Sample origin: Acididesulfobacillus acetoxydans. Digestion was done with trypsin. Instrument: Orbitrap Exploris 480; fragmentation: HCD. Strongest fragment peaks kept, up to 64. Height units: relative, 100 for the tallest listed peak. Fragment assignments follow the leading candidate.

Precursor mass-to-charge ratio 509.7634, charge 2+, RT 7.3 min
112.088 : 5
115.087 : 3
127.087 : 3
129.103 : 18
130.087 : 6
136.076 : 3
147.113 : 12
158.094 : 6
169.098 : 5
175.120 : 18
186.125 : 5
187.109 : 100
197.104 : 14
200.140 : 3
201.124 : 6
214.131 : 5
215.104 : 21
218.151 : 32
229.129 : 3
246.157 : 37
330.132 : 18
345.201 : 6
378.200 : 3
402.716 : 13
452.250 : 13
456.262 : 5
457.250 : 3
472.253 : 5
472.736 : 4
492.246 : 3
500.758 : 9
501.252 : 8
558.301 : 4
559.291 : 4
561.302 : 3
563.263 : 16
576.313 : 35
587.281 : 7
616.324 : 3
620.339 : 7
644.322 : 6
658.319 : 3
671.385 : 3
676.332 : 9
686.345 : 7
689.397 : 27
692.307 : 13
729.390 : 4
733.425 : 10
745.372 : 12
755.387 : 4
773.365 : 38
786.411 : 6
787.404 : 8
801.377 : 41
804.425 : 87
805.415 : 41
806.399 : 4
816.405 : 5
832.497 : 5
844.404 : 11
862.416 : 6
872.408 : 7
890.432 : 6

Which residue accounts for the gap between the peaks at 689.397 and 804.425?
The difference is 115.028, which corresponds to aspartate (D), residue mass 115.027.

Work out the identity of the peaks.
| m/z | ion |
|---|---|
| 147.113 | y1 +K |
| 218.151 | y2 +A |
| 576.313 | y5 +SRD |
| 689.397 | y6 +I |
| 345.201 | y6²⁺ |
| 804.425 | y7 +D |
| 402.716 | y7²⁺ |
| 452.250 | y8²⁺ +V |
| 215.104 | b2 +DV |
| 330.132 | b3 +D |
| 686.345 | b6 +ISR |
| 801.377 | b7 +D |
| 872.408 | b8 +A |
| 129.103 | y1-H2O |
| 130.087 | y1-NH3 |
| 200.140 | y2-H2O |
| 201.124 | y2-NH3 |
| 472.253 | y4-NH3 |
| 558.301 | y5-H2O |
| 559.291 | y5-NH3 |
| 671.385 | y6-H2O |
| 786.411 | y7-H2O |
| 787.404 | y7-NH3 |
| 187.109 | a2 |
| 500.758 | prec-H2O²⁺ |
| 501.252 | prec-NH3²⁺ |
| 112.088 | imm. R-NH3 |

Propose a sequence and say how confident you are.
#1 DVDISRDAK: strong

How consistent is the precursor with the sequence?
Calculated m/z: 509.7618; error: +3.1 ppm.

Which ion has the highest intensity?
Identity of m/z 187.109: a2 - the first 2 residues (DV), charge 1+, minus CO.

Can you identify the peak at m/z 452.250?
Ion: y8²⁺. m/z: 452.250. Corresponds to the last 8 residues (VDISRDAK), charge 2+.